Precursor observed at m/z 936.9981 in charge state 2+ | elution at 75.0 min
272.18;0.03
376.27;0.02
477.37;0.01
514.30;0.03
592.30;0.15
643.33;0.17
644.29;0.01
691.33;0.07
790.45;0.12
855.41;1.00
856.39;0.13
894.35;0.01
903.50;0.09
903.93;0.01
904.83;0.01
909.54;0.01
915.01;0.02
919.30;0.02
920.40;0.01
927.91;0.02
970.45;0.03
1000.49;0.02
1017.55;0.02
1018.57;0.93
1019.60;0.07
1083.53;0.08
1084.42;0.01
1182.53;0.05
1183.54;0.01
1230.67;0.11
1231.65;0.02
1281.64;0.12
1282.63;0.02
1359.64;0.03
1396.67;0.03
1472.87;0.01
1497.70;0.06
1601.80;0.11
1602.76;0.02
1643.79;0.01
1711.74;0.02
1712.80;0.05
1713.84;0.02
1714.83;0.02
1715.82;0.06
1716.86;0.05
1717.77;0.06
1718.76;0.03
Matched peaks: y2 272.18, b1 376.27, y4 514.30, b3 592.30, y5 643.33, y5 M+1 644.29, b4 691.33, b5 790.45, y7 855.41, y7 M+1 856.39, b6 903.50, y8 970.45, b7-H2O 1000.49, b7 1018.57, b7 M+1 1019.60, y9 1083.53, y9 M+1 1084.42, y10 1182.53, y10 M+1 1183.54, b9 1230.67, b9 M+1 1231.65, y11 1281.64, y11 M+1 1282.63, b10 1359.64, y12 1396.67, y13 1497.70, b12 1601.80, b12 M+1 1602.76
Matches:
1. (tmtpro)-ATDVVLDPDELEPR (confident)
Molecular formula: C75[13C]7H134N18[15N]2O29
Calculated mass: 1871.9801 Da
Precursor error: +0.8 ppm
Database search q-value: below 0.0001
Source protein: Molecular chaperone Hsp90 (KY5_3622c, A0A291QA26)
Position in protein: 710-723
Organism: Streptomyces formicae
Neutral mass: 1871.982 Da

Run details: Species: Streptomyces formicae. The sample: material: whole-cell biomass; medium: SFM agar; time: 5 days growth. Digestion was done with trypsin. How were the spectra acquired? On Orbitrap Eclipse, using CID. Low-resolution MS/MS; allow 0.5 m/z on fragment masses.